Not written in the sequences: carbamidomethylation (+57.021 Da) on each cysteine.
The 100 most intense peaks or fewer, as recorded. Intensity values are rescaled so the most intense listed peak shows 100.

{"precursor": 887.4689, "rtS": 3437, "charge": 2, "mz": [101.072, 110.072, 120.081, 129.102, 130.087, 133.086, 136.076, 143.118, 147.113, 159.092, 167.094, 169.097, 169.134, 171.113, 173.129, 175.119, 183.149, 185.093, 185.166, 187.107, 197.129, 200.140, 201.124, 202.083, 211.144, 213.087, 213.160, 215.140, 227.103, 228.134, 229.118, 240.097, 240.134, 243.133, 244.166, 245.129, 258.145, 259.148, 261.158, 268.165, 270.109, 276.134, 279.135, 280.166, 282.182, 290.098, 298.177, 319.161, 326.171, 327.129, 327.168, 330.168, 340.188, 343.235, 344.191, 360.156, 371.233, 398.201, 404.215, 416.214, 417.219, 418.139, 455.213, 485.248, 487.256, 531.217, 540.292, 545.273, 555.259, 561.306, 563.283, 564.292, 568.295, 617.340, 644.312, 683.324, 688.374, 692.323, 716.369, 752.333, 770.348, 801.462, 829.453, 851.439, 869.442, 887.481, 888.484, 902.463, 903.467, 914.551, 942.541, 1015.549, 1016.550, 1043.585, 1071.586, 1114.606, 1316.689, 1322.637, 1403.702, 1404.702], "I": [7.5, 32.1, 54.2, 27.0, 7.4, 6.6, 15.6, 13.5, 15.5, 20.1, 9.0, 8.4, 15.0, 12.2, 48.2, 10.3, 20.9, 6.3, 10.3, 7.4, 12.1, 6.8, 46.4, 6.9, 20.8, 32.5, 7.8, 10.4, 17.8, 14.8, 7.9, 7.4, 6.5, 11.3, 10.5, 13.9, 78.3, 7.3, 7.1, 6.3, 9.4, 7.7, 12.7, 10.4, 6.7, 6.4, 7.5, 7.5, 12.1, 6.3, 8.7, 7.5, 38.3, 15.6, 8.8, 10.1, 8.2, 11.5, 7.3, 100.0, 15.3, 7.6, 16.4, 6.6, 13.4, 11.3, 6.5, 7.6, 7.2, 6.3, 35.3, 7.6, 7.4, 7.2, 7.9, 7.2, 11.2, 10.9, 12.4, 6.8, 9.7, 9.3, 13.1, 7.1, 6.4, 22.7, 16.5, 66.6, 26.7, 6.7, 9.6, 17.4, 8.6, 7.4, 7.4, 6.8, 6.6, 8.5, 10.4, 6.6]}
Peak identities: y1 +K 147.113; y3 +GD 319.161; y4 +P 416.214; y5 +F 563.283; y6 +E 692.323; y8 +PL 902.463; y9 +L 1015.549; y10 +V 1114.606; y12 +SD 1316.689; y13 +S 1403.702; b2 +SL 201.124; b3 +G 258.145; b4 +L 371.233; y1-H2O 129.102; y1-NH3 130.087; y4-H2O 398.201; y5-H2O 545.273; b3-H2O 240.134; a2 173.129; a4 343.235; int. PGD 270.109; int. SSD 290.098; int. PLE 340.188; int. PLEF 487.256; F immonium 120.081; b3 M+1 259.148; y4 M+1 417.219; y8 M+1 903.467; y9 M+1 1016.550; y13 M+1 1404.702
Candidate peptides:
1. SLGLSSDVLPLEFPGDK | 99%
Mass error: +2.0 ppm | Share of listed intensity explained: 49% | Cleavages seen: 12 of 16 | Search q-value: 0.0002 | Organism: Saccharomyces cerevisiae | Neutral mass: 1772.923 Da | Specificity: one end was not made by the enzyme | Stretches of unproven order: S1-L2, S6-D7, P10-L11, G15-D16

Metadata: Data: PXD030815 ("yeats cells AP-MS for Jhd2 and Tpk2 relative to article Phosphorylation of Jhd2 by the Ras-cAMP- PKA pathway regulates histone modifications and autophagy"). The sample analysed here came from Saccharomyces cerevisiae. Sample details: material: affinity-purified protein complexes from cell lysate; medium: YPD rich medium; time: grown to OD600 1.0; extract: anti-FLAG or IgG bead affinity purification, on-bead trypsin digest. The digest was prepared with trypsin. Instrument: Q Exactive HF, HCD.